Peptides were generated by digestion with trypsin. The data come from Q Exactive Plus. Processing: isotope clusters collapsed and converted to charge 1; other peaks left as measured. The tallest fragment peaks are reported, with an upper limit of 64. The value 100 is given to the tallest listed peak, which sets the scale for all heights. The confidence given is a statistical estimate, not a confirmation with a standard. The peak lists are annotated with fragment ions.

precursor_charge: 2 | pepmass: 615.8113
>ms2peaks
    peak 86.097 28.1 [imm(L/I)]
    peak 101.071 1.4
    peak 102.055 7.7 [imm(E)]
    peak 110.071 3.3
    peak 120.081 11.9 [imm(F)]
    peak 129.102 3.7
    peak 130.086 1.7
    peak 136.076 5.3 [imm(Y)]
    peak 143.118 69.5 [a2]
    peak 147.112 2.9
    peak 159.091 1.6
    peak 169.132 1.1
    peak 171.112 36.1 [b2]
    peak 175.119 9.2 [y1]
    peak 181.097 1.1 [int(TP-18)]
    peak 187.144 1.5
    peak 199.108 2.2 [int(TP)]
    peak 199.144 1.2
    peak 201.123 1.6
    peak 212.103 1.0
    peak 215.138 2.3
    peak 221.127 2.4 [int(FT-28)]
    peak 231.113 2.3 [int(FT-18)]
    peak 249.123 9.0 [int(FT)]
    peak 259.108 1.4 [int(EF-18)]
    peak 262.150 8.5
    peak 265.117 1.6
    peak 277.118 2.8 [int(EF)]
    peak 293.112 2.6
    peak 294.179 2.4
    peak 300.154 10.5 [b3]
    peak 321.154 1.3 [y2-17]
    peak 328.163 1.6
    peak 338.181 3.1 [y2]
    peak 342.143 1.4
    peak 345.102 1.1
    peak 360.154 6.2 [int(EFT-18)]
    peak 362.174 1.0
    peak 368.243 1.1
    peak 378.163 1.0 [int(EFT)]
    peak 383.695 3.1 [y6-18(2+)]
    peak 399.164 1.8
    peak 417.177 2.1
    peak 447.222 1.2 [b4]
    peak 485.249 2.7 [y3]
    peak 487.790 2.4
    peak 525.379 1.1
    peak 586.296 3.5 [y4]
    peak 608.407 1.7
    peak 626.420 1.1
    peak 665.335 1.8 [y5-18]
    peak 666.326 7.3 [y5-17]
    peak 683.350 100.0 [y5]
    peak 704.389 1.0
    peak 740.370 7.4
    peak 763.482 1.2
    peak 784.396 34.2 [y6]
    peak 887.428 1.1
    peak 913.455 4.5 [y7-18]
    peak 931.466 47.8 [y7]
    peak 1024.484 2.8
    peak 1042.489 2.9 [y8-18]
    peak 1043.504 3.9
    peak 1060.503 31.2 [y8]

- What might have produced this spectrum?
  GIEFTPTFYR
Posterior probability: 99%

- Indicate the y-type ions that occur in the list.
  y1, y2, y3, y4, y5, y6, y7 and y8.

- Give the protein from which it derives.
  DUF3298 domain-containing protein (SAMN05444388_101312, A0A1M5G9Z6), residues 334 to 343.